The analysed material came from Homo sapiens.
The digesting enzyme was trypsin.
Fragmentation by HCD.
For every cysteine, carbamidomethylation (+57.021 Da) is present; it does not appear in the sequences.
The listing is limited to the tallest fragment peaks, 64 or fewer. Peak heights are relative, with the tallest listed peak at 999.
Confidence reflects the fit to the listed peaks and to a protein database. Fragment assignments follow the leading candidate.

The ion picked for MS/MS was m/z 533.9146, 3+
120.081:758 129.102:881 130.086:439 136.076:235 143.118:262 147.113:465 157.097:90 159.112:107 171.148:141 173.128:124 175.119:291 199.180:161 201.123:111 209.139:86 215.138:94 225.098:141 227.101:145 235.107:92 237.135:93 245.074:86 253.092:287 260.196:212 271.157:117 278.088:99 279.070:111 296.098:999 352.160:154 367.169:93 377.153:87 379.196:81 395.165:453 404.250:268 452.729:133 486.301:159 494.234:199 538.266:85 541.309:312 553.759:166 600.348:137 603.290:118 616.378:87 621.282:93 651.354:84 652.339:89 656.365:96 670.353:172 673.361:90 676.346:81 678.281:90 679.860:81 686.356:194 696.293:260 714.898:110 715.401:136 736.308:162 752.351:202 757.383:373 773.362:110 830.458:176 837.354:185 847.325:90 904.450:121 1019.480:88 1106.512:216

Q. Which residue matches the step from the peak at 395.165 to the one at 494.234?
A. The match is valine (V): gap 99.069, residue mass 99.068.

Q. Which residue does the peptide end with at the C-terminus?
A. It is lysine (K).

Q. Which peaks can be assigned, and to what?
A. 296.098 = b2+ | 129.102 = y1-H2O+ | 120.081 = Imm-F | 147.113 = y1+ | 395.165 = b3+ | 130.086 = y1-NH3+ | 757.383 = y7+ | 541.309 = y5+ | 404.250 = y4+ | 696.293 = b6+ | 1106.512 = y10+ | 260.196 = y2+ | 494.234 = b4+ | 670.353 = y6+ | 553.759 = y10++ | 452.729 = y8++ | 173.128 = SL-CO internal | 904.450 = y8+ | 603.290 = y11++ | 271.157 = y5++ | 201.123 = SL internal | 278.088 = b2-H2O+ | 367.169 = a3+ | 237.135 = HV internal | 235.107 = FS internal | 678.281 = b6-H2O+ | 652.339 = y6-H2O+ | 1019.480 = y9+ | 377.153 = b3-H2O+ | 209.139 = HV-CO internal | 379.196 = y7++

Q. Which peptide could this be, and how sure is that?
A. (carb)-DHVVSDFSEHGSLK (99%)